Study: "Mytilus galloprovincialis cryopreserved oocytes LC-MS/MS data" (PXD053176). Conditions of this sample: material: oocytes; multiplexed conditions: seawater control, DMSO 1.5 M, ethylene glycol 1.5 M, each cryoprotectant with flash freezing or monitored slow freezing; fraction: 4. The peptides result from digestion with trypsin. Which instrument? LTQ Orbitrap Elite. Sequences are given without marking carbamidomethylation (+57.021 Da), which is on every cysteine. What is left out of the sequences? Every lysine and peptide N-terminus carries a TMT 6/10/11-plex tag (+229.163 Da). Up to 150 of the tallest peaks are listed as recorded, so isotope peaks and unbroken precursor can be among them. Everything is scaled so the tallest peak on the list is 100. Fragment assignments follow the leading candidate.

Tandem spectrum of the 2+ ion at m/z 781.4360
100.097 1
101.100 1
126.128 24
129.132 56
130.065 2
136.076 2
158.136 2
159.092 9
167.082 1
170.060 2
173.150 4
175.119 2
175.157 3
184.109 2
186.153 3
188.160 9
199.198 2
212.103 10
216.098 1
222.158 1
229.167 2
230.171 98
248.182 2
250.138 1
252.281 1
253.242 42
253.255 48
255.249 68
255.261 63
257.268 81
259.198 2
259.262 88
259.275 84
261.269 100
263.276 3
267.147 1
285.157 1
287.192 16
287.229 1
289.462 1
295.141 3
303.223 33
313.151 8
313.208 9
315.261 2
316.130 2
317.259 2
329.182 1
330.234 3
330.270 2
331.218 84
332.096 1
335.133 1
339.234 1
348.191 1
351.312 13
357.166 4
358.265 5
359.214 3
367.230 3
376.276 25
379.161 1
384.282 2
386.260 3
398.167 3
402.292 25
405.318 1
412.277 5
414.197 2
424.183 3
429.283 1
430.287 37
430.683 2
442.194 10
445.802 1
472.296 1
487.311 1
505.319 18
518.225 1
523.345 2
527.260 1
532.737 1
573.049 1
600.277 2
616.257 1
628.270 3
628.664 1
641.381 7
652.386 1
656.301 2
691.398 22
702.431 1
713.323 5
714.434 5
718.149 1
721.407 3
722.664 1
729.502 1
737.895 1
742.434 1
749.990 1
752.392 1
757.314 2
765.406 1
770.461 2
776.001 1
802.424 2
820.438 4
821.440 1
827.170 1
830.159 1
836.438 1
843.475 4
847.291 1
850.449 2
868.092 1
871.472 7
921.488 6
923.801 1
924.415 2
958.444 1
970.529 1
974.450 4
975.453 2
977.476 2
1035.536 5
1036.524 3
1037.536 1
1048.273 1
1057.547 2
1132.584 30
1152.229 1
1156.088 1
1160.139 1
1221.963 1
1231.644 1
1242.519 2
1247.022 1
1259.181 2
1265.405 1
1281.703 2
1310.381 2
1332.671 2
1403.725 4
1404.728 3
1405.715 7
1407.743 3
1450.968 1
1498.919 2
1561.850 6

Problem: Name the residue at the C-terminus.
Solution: Lysine, K.

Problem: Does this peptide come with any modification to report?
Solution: Modifications to report: none.

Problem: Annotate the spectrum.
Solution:
376.276: y1 +K
505.319: y2 +E
691.398: y3 +W
820.438: y4 +E
921.488: y5 +T
1035.536: y6 +N
1132.584: y7 +P
1231.644: y8 +V
331.218: b1 +T
430.287: b2 +V
641.381: b4 +PN
742.434: b5 +T
871.472: b6 +E
1057.547: b7 +W
358.265: y1-H2O
487.311: y2-H2O
802.424: y4-H2O
412.277: b2-H2O
303.223: a1
402.292: a2
714.434: a5
843.475: a6
295.141: int(PNT-H2O)
313.151: int(PNT)
442.194: int(PNTE)
628.270: int(PNTEW)
757.314: int(PNTEWE)
159.092: imm W
230.171: tag ion
126.128: tag reporter
129.132: tag reporter
821.440: y4 isotope

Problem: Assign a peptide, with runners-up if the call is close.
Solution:
1) TVPNTEWEK 99%

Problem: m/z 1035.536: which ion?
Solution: The m/z 1035.536 peak is y6, meaning the last 6 residues (NTEWEK), charge 1+.

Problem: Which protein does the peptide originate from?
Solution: peptide-methionine (R)-S-oxide reductase (MGAL_10B093982, A0A8B6D5V2), residues 192 to 200.

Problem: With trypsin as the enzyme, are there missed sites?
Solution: None present.